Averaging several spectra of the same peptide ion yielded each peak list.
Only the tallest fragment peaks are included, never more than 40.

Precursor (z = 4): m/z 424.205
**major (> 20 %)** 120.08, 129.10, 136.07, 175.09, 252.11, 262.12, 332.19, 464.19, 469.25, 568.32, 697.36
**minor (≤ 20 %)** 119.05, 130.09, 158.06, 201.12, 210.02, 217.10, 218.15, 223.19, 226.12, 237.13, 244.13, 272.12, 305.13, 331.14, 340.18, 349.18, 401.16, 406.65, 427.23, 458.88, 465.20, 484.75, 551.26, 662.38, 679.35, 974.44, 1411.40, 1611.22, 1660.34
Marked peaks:
mz,ion
218.15,y2 +AK
332.19,y3 +N
469.25,y4 +H
568.32,y5 +V
697.36,y6 +E
349.18,y6++
427.23,y8++ +GV
484.75,y9++ +D
262.12,b2 +FN
464.19,b3 +W[Oxidation]
129.10,y1-H2O
130.09,y1-NH3
201.12,y2-NH3
679.35,y6-H2O
340.18,y6-H2O++
237.13,int. VH
252.11,int. HN
272.12,int. VDG
401.16,int. DGVE
120.08,immonium F
136.07,immonium Y
Match: FNW[Oxidation]YVDGVEVHNAK
Confidence in the match: 99%
Modifications: oxidation on W3
Molecular formula: C78H108N20O23
Theoretical neutral mass: 1692.7896 Da
Bond coverage: 9 of 13
Order not fixed by the main ion series: F1-N2, Y4-V5, G7-V8, A13-K14

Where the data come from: Fragmented using HCD.